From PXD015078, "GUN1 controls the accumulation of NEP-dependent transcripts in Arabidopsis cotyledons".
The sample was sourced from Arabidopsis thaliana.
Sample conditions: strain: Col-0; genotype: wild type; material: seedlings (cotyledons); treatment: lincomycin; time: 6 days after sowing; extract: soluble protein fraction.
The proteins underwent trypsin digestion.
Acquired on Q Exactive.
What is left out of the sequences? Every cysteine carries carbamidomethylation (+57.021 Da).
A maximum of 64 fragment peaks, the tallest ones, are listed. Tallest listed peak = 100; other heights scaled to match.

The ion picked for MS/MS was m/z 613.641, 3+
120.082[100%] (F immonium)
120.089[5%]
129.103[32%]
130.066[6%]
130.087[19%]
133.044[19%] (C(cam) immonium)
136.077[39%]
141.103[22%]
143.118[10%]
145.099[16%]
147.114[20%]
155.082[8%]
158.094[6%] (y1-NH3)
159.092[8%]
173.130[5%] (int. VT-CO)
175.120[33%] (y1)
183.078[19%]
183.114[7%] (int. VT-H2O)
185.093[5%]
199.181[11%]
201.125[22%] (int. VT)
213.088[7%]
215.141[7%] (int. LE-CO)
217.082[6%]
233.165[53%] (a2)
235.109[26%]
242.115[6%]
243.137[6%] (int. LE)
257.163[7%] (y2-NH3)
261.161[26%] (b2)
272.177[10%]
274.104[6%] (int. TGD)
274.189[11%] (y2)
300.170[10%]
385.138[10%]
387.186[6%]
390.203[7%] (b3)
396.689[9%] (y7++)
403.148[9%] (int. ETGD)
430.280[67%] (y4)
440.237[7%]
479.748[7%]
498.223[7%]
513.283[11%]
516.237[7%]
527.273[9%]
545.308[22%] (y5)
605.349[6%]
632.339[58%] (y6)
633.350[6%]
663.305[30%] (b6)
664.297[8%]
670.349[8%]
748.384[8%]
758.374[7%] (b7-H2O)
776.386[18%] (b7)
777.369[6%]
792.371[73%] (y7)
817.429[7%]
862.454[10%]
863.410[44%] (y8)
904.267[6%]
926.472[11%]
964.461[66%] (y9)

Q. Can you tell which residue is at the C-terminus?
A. R, arginine.

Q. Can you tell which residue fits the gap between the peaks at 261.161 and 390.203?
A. They sit 129.042 apart, and that matches glutamate (E) (residue mass 129.043).

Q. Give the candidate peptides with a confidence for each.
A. FLETGDIVTACSDGVVR
Confidence in the match: 99%